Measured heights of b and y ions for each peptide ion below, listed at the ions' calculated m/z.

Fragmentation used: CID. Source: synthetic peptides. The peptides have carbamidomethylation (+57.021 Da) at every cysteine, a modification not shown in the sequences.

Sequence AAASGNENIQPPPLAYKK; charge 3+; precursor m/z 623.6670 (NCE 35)
BEGIN PEAKS
214.12[2] b3
301.15[2] b4
408.75[2] y7^2+
457.28[33] y8^2+
521.31[2] y9^2+
577.85[2] y10^2+
601.26[3] b7
634.87[2] y11^2+
699.39[3] y12^2+
715.30[2] b8
756.41[6] y13^2+
784.93[28] y14^2+
816.50[2] y7
828.38[47] b9
863.96[100] y16^2+
899.48[4] y17^2+
913.55[11] y8
956.44[6] b10
END PEAKS

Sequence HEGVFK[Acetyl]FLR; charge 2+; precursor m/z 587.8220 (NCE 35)
BEGIN PEAKS
175.12[3] y1
267.11[31] b2
288.20[4] y2
324.13[3] b3
376.73[2] y5^2+
423.20[14] b4
435.27[10] y3
444.22[1] b7^2+
519.29[2] y8^2+
570.27[34] b5
605.38[13] y4
740.37[8] b6
752.45[30] y5
851.51[8] y6
887.44[5] b7
908.54[100] y7
1000.53[9] b8
1037.58[36] y8
END PEAKS

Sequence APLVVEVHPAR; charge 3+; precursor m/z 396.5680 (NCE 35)
BEGIN PEAKS
169.10[15] b2
240.64[5] y4^2+
282.18[18] b3
290.17[30] y5^2+
343.21[25] y3
381.25[10] b4
404.23[38] y7^2+
423.25[8] b8^2+
453.76[50] y8^2+
480.32[12] b5
507.29[10] b10^2+
510.30[100] y9^2+
558.83[12] y10^2+
579.34[5] y5
609.36[5] b6
708.43[5] b7
807.45[3] y7
END PEAKS

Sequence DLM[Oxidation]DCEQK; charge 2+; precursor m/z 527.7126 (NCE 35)
BEGIN PEAKS
229.12[20] b2
275.17[13] y2
282.63[2] y4^2+
376.15[26] b3
404.21[13] y3
413.66[100] y6^2+
470.20[30] y7^2+
491.18[24] b4
564.24[20] y4
651.21[11] b5
679.27[96] y5
780.25[19] b6
826.31[83] y6
908.31[26] b7
END PEAKS

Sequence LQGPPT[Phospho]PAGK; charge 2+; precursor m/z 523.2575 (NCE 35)
BEGIN PEAKS
204.13[2] y2
242.15[41] b2
275.17[1] y3
299.17[8] b3
372.22[11] y4
374.18[2] y7^2+
402.69[6] y8^2+
466.72[10] y9^2+
493.28[2] b5
553.24[2] y5
650.29[5] y6
674.29[2] b6
747.34[13] y7
804.37[100] y8
842.38[3] b8
899.40[2] b9
END PEAKS

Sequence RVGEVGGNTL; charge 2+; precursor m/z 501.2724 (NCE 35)
BEGIN PEAKS
233.15[7] y2
256.18[2] b2
347.19[1] y3
385.20[1] b8^2+
404.21[1] y4
435.73[100] b9^2+
442.24[10] b4
461.24[9] y5
541.31[15] b5
560.30[8] y6
598.33[4] b6
655.35[4] b7
746.37[2] y8
769.40[14] b8
870.44[10] b9
END PEAKS

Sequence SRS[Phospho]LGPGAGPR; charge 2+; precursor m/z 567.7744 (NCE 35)
BEGIN PEAKS
175.12[5] y1
229.13[2] y5^2+
244.14[26] b2
272.17[15] y2
277.66[1] y6^2+
329.19[33] y3
362.71[2] y8^2+
400.23[16] y4
403.68[2] b8^2+
411.14[26] b3
432.19[8] b9^2+
446.21[9] y9^2+
457.25[9] y5
480.72[9] b10^2+
524.22[12] b4
554.30[59] y6
581.24[30] b5
611.33[100] y7
678.30[1] b6
724.41[68] y8
735.32[9] b7
806.36[23] b8
863.38[12] b9
891.41[29] y9
960.43[2] b10
END PEAKS

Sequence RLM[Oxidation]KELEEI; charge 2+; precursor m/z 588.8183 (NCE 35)
BEGIN PEAKS
261.14[7] y2
270.19[11] b2
337.69[6] b5^2+
380.71[4] y6^2+
390.19[5] y3
394.23[22] b6^2+
417.23[67] b3
458.75[36] b7^2+
503.27[6] y4
510.77[1] y8^2+
523.27[100] b8^2+
545.32[24] b4
632.31[1] y5
674.37[38] b5
760.41[7] y6
787.45[53] b6
907.44[1] y7
916.49[70] b7
1020.53[2] y8
1045.53[5] b8
END PEAKS

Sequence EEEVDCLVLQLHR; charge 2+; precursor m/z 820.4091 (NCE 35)
BEGIN PEAKS
259.09[2] b2
312.18[18] y2
388.14[5] b3
425.26[31] y3
487.20[2] b4
519.80[14] y8^2+
553.32[52] y4
577.31[9] y9^2+
602.23[6] b5
626.85[15] y10^2+
666.40[100] y5
691.37[23] y11^2+
755.89[10] y12^2+
762.26[3] b6
765.47[53] y6
875.35[10] b7
878.56[23] y7
974.41[17] b8
1038.59[43] y8
1087.50[10] b9
1153.61[49] y9
1215.56[7] b10
1252.68[9] y10
1328.64[7] b11
1381.73[2] y11
1465.70[12] b12
END PEAKS

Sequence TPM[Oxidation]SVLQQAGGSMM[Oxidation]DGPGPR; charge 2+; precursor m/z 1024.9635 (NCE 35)
BEGIN PEAKS
329.19[1] y3
426.25[14] y4
433.18[3] b4
483.27[54] y5
510.72[4] y10^2+
532.24[13] b5
574.74[5] y12^2+
598.29[9] y6
638.77[2] y13^2+
645.33[16] b6
702.80[4] y14^2+
745.33[21] y7
759.35[4] y15^2+
773.39[19] b7
808.88[6] y16^2+
852.40[7] y17^2+
876.37[23] y8
901.44[35] b8
925.91[16] y18^2+
963.40[29] y9
972.48[52] b9
974.44[22] y19^2+
1029.50[2] b10
1077.45[100] y11
1086.52[4] b11
1148.48[78] y12
1173.56[9] b12
1276.54[49] y13
1304.60[6] b13
1404.60[45] y14
1451.63[9] b14
1517.68[44] y15
1566.66[24] b15
1616.75[6] y16
1623.68[4] b16
1703.78[8] y17
1720.73[1] b17
1777.76[1] b18
1874.81[4] b19
END PEAKS